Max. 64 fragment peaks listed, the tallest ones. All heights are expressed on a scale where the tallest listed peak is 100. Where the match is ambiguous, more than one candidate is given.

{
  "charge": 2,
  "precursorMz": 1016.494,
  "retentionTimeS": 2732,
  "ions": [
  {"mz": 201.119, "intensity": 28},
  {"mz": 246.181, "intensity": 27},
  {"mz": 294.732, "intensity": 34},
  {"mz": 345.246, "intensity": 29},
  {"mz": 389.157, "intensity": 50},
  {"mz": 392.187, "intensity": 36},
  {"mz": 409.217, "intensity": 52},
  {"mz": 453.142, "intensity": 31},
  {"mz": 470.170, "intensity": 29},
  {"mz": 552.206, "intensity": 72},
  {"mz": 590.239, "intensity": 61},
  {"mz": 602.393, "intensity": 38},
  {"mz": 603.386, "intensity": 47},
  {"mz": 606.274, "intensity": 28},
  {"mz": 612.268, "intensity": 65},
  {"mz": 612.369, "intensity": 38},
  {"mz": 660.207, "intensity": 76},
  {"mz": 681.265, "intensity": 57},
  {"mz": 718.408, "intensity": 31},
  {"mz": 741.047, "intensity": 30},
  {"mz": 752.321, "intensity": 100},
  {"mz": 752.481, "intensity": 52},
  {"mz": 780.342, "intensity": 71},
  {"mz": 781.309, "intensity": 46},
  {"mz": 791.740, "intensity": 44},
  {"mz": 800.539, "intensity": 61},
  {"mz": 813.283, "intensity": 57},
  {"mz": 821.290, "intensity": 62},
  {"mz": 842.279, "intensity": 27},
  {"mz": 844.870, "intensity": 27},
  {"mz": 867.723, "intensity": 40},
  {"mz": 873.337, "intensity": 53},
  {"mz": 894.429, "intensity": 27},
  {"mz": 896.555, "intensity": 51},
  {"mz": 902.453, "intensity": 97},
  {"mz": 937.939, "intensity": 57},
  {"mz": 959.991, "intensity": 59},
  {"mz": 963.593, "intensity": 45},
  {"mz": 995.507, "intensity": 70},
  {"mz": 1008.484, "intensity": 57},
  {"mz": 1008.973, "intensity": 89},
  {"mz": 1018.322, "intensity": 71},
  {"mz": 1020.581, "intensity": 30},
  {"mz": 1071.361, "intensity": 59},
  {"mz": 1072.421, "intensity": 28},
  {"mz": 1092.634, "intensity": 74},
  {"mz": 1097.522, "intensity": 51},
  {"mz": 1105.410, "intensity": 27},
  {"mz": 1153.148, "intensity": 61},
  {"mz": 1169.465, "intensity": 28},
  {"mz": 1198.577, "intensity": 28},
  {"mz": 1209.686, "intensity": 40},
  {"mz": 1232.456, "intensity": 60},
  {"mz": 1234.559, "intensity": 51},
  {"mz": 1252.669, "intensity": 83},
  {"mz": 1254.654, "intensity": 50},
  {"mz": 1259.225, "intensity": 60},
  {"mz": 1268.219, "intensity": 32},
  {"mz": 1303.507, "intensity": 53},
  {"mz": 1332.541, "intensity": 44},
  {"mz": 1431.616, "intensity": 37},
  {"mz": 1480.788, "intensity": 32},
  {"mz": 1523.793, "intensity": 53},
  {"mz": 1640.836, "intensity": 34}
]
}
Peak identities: 246.181 (y2 +VK), 345.246 (y3 +V), 602.393 (y5 +KE), 800.539 (y7 +VV), 963.593 (y8 +Y), 1092.634 (y9 +E), 1252.669 (y10 +C(+57.02)), 1480.788 (y12 +EV), 1640.836 (y13 +C(+57.02)), 902.453 (y14^2+ +Y), 392.187 (b3 +DIY), 552.206 (b4 +C(+57.02)), 681.265 (b5 +E), 780.342 (b6 +V), 1232.456 (b9 +C(+57.02)EY), 201.119 (a2)
Likeliest peptide: DIYC(+57.02)EVC(+57.02)EYVVKEVVK [firm]
Calculated monoisotopic mass: 2030.9693 Da
Explained intensity: 27%
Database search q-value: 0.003
Precursor neutral mass: 2030.973 Da
Peptide ends: one end was not made by the enzyme
Order not shown by the fragments: D1-I2, K12-E13, V15-K16

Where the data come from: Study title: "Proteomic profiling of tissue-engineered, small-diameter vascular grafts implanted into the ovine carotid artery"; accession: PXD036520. Species: Ovis aries. Peptides were produced with trypsin as the protease. Data were collected on timsTOF Pro.